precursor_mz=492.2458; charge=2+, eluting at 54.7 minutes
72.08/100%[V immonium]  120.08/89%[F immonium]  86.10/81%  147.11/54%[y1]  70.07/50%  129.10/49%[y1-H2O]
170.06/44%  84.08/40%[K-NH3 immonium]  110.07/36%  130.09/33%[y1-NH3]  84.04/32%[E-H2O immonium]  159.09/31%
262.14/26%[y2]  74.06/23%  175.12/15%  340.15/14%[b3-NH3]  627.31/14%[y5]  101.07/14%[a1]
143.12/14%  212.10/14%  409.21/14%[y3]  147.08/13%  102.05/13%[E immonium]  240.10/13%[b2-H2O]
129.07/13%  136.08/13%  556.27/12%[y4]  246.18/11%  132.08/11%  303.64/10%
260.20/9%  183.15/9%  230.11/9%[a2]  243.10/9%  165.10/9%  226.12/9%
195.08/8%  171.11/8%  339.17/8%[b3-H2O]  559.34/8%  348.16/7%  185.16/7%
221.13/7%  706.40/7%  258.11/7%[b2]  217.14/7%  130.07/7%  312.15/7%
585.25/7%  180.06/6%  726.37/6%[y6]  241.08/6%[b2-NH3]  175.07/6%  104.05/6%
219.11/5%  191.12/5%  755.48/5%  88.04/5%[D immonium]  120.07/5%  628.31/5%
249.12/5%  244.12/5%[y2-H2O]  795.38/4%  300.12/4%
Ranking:
#1 QEVAFFDK - very strong
Calculated monoisotopic mass: 982.4760 Da | Mass error: +1.1 ppm | Explained intensity: 50% | Bonds covered: 6 of 7 | From protein: ATP-binding cassette sub-family B member 10, mitochondrial (ABCB10, Q9NRK6) | Residues: 258-265 | Organism: Homo sapiens | Measured neutral mass: 982.477 Da

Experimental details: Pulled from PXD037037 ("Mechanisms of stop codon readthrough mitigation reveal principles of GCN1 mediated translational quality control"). The study's record names Caenorhabditis elegans and Homo sapiens. Protein cleavage by trypsin. MS/MS on Q Exactive HF, fragmentation by HCD.